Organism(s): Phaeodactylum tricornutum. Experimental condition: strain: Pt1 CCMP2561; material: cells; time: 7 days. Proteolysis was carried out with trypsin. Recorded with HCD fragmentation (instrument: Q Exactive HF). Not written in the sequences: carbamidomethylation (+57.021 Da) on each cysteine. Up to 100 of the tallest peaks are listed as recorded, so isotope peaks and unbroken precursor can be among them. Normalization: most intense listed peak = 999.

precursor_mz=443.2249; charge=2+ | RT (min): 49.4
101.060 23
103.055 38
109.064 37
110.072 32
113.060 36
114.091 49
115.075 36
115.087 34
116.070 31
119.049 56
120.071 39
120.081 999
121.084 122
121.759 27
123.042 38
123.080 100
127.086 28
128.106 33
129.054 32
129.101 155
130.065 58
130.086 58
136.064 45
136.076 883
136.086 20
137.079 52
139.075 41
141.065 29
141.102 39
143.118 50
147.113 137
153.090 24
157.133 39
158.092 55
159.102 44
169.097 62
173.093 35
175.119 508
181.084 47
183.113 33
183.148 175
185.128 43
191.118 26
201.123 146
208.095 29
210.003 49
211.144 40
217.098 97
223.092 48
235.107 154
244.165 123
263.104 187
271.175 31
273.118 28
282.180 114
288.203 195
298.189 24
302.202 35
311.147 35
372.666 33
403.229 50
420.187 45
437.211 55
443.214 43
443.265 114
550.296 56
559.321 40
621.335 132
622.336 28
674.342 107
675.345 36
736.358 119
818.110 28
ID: SFTFDIR
Chance of being right: 0.98
Modified residues: none; Elemental formula: C41H60N10O12; Explained intensity: 34%; Bonds covered: 5 of 6; Protein: Large ribosomal subunit protein uL11m (PTTT1_LOCUS46805, A0A8J9TLK3); Residues whose order the peaks leave open: S1-F2
Peak labels:
175.119 y1
288.203 y2
403.229 y3
550.296 y4
235.107 b2
158.092 y1-NH3
271.175 y2-NH3
217.098 b2-H2O
120.081 imm(F)
121.084 imm(F) 13C